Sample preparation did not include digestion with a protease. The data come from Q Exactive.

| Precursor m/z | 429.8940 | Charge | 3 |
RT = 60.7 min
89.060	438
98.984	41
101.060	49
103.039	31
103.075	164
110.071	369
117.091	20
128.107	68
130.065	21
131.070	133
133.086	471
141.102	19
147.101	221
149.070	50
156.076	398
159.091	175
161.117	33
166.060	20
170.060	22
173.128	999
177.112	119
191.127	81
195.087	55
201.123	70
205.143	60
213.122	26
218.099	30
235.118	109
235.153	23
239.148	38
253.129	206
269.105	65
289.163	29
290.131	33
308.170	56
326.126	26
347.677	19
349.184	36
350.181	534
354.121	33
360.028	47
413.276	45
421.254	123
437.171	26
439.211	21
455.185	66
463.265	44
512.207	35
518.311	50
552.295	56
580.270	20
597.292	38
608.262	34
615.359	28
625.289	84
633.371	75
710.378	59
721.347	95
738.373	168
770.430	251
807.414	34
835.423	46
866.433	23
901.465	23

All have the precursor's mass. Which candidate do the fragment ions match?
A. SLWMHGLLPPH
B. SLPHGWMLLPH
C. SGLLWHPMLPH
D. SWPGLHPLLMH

A (SLWMHGLLPPH).

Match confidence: 99%
Annotated peaks: 156.076 [y1] | 253.129 [y2] | 350.181 [y3] | 463.265 [y4] | 633.371 [y6] | 770.430 [y7] | 901.465 [y8] | 201.123 [b2] | 235.118 [y2-H2O] | 173.128 [a2] | 195.087 [internal HG] | 269.105 [internal MH] | 308.170 [internal HGL] | 326.126 [internal MHG] | 421.254 [internal HGLL] | 439.211 [internal MHGL] | 455.185 [internal WMH] | 512.207 [internal WMHG] | 110.071 [immonium H] | 159.091 [immonium W]